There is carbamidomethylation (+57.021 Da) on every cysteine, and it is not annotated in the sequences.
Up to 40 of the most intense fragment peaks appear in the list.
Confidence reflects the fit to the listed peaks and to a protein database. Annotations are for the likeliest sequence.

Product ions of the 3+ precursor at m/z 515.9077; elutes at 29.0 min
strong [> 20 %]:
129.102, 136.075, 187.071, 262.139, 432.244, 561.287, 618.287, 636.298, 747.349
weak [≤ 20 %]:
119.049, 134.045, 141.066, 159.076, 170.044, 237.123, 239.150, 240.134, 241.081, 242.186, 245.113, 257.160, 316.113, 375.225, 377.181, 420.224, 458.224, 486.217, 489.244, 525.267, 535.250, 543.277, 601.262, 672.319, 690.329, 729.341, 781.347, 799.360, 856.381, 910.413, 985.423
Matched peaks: y1 +D at 134.045; y2 +K at 262.139; y3 +L at 375.225; y4 +G at 432.244; y5 +E at 561.287; y6 +E at 690.329; y7 +G at 747.349; y8 +Y at 910.413; b2 +KQ at 257.160; b3 +Y at 420.224; b4 +D at 535.250; b5 +T at 636.298; b6 +Y at 799.360; b7 +G at 856.381; b8 +E at 985.423; y2-NH3 at 245.113; y5-H2O at 543.277; y6-H2O at 672.319; y7-H2O at 729.341; b2-H2O at 239.150; b2-NH3 at 240.134; b5-H2O at 618.287; b6-H2O at 781.347; internal GE-CO at 159.076; internal GE at 187.071; internal LK at 242.186; internal GEE at 316.113; imm. Y at 136.075
Leading candidate: KQYDTYGEEGLKD (0.99)
Mods: none
Elemental formula: C67H100N16O26
Calculated mass: 1544.6995 Da
Matched intensity: 80%
Bonds covered: 11 of 12
From protein: DnaJ homolog subfamily B member 11 (DNAJB11, Q9UBS4)
Location: 84-96
Taxon: Homo sapiens
Order not fixed by the main ion series: K1-Q2

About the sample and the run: This one is from Homo sapiens. These are HCD spectra.